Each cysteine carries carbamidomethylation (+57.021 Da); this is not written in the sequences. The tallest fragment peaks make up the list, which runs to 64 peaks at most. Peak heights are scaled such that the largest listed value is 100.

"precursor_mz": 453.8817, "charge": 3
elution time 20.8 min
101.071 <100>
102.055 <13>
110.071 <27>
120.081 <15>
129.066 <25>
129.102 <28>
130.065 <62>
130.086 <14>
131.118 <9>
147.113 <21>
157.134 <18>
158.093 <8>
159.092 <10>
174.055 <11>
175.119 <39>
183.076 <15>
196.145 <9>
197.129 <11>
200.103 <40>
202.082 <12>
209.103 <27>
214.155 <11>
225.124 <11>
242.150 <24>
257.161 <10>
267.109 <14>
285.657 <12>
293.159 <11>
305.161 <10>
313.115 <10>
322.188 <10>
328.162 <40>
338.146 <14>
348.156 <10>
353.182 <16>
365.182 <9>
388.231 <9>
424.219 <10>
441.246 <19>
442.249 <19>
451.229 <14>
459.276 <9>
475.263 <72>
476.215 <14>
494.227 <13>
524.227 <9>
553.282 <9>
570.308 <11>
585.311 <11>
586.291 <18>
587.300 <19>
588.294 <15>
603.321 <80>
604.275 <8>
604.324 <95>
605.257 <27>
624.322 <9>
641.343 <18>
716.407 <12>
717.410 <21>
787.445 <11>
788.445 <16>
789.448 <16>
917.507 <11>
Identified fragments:
- y1 +K, 147.113
- y2 +W(+31.99), 365.182
- y3 +E, 494.227
- b3 +IAH, 322.188
- b4 +E, 451.229
- y1-H2O, 129.102
- y1-NH3, 130.086
- y2-NH3, 348.156
- y3-H2O, 476.215
- y4-H2O, 604.275
- y4-NH3, 605.257
- a2, 157.134
- imm Q, 101.071
- imm E, 102.055
- imm H, 110.071
- imm W, 159.092
Sequence: IAHEWTQEW(+31.99)K
Confidence in the match: weak, 40%

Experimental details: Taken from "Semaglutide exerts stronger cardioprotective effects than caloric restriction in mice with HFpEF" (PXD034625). The sample material stems from Mus musculus. Recorded for this sample: material: blood plasma. Proteins were proteolysed with trypsin. For these spectra the fragmentation method was HCD.